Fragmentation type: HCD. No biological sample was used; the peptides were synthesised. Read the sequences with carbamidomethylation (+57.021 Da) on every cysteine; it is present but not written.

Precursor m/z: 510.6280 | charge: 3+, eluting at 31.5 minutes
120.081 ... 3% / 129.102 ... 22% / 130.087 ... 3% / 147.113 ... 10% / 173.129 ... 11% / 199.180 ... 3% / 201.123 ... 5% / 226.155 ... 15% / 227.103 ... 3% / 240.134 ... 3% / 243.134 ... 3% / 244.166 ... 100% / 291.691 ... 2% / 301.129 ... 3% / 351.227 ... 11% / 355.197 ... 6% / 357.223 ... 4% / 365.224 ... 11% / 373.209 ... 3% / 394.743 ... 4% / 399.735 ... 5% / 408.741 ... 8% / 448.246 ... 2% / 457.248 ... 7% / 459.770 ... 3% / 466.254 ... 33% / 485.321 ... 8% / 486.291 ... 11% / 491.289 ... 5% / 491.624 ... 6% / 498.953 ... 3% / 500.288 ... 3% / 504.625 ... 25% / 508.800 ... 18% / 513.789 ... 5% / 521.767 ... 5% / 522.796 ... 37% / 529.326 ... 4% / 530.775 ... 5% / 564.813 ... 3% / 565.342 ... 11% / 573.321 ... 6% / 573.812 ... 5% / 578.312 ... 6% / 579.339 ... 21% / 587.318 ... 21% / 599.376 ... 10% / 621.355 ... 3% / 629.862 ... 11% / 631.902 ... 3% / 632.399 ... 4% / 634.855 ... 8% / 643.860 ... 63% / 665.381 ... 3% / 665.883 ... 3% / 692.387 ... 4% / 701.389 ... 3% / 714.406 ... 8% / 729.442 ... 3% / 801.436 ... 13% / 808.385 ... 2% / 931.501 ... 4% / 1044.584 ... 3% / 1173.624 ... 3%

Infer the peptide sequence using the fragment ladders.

Precursor: m/z 510.6280; charge: 3+; neutral mass: 1528.862 Da.

We read the y series from the C-terminus, starting from water plus a proton (19.018):
y1 147.113: +128.095 = K
y2 244.166: +97.053 = P
y3 373.209: +129.043 = E
y4 486.291: +113.082 = L/I
y5 599.376: +113.085 = L/I
y6 714.406: +115.030 = D
y7 801.436: +87.030 = S
From: last y ion; to: whole peptide (MH+); difference: 728.43 = an unassigned stretch

b ions, from the N-terminus, starting at a proton (1.007):
b2 201.123: +200.116 = maybe L/I + S, or T + V; order not shown
b3 357.223: +156.100 = R
b4 485.321: +128.098 = K
b6 729.442: +244.121 = maybe F + P, or L/I + M; order not shown
b8 931.501: +202.059 = maybe A + M, or D + S; order not shown
b9 1044.584: +113.083 = L/I

Partial sequence: [200.116 Da]RK[244.121 Da]SDLLEPK. Mass does not tell L from I, so L stands for either.

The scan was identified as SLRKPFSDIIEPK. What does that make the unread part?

SL accounts for the 200.116 gap (calc. 200.116).
PF accounts for the 244.121 gap (calc. 244.121).
The whole peptide comes to 1528.861 Da, against 1528.862 measured.

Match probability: 0.99
Peak labels: 147.113 (y1); 244.166 (y2); 373.209 (y3); 486.291 (y4); 599.376 (y5); 714.406 (y6); 801.436 (y7); 665.381 (y11(2+)); 201.123 (b2); 357.223 (b3); 485.321 (b4); 291.691 (b5(2+)); 729.442 (b6); 365.224 (b6(2+)); 408.741 (b7(2+)); 931.501 (b8); 466.254 (b8(2+)); 1044.584 (b9); 522.796 (b9(2+)); 579.339 (b10(2+)); 643.860 (b11(2+)); 692.387 (b12(2+)); 129.102 (y1-H2O); 130.087 (y1-NH3); 226.155 (y2-H2O); 355.197 (y3-H2O); 565.342 (b5-NH3); 399.735 (b7-H2O(2+)); 457.248 (b8-H2O(2+)); 513.789 (b9-H2O(2+)); 634.855 (b11-H2O(2+)); 173.129 (a2); 504.625 (precursor-H2O(3+)); 227.103 (int EP); 243.134 (int IE); 529.326 (int RKPF); 120.081 (imm. F); 665.883 (y11(2+) isotope)